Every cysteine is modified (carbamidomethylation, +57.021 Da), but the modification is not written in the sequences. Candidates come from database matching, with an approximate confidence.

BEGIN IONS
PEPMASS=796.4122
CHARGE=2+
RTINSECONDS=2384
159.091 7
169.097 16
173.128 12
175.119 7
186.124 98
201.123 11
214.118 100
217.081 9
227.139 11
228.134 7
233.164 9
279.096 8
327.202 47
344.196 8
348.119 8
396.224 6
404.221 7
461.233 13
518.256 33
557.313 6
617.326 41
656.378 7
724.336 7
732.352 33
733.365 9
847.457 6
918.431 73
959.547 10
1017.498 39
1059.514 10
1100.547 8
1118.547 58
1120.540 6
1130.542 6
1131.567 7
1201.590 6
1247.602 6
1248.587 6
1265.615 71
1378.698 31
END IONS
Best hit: NVIFTVWDVGGQEK
Confidence in the match: 0.99
Monoisotopic mass: 1590.8042 Da
Precursor mass error: +3.5 ppm
Intensity explained: 80%
Bonds covered: 9 of 13
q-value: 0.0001
Residues whose order the peaks leave open: N1-V2, G11-K14
Peak labels: 461.233 -> y(4), 518.256 -> y(5), 617.326 -> y(6), 732.352 -> y(7), 918.431 -> y(8), 1017.498 -> y(9), 1118.547 -> y(10), 1265.615 -> y(11), 1378.698 -> y(12), 214.118 -> b(2), 327.202 -> b(3), 1247.602 -> y(11)-H2O, 1248.587 -> y(11)-NH3, 557.313 -> b(5)-H2O, 656.378 -> b(6)-H2O, 186.124 -> a(2), 173.128 -> internal TV-CO, 201.123 -> internal TV, 159.091 -> Imm-W

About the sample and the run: Material from Nicotiana benthamiana was analysed. Sample conditions: material: leaf; treatment: biotin labelling; extract: streptavidin enrichment of biotinylated proteins. Protein cleavage by trypsin. The peptide ions were fragmented by HCD; the mass spectrometer was Q Exactive.